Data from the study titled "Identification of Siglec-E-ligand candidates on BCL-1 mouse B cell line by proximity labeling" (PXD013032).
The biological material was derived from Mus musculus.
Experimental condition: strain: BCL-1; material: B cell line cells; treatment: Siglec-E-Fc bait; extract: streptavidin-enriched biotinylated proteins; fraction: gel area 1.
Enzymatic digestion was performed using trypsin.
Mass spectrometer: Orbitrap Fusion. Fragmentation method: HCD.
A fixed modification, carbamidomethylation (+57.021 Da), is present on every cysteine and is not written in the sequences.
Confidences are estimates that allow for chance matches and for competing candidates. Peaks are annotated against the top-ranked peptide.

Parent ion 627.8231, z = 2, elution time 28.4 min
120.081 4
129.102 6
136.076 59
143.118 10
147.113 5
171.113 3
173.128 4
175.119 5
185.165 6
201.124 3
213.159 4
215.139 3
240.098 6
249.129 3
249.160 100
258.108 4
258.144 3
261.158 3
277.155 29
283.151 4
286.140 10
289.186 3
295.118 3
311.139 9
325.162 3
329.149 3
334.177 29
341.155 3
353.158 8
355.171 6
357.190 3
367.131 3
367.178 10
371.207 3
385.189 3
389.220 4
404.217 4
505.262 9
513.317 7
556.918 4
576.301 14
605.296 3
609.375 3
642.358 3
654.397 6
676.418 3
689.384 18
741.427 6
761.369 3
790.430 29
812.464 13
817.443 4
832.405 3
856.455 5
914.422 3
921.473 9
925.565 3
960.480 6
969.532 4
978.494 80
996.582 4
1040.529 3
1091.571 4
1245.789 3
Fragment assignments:
m/z 249.160: a2
m/z 978.494: y10
m/z 136.076: imm. Y
m/z 334.177: b3
m/z 790.430: y8
m/z 277.155: b2
m/z 689.384: y7
m/z 576.301: y6
m/z 143.118: internal LG-CO
m/z 921.473: y9
m/z 505.262: y5
m/z 960.480: y10-H2O
m/z 129.102: y1-H2O
m/z 147.113: y1
m/z 1091.571: y11
m/z 258.108: internal DAA
m/z 404.217: y4
m/z 171.113: internal LG
m/z 289.186: y3
m/z 215.139: internal TL
m/z 201.124: y2-NH3
Call: YLGMTLATDAAK (confident, 99%)
Modifications: none
Molecular formula: C55H91N13O18S
Matched intensity: 69%
Cleavages seen: 10 of 11
Organism: Mus musculus
Measured neutral mass: 1253.632 Da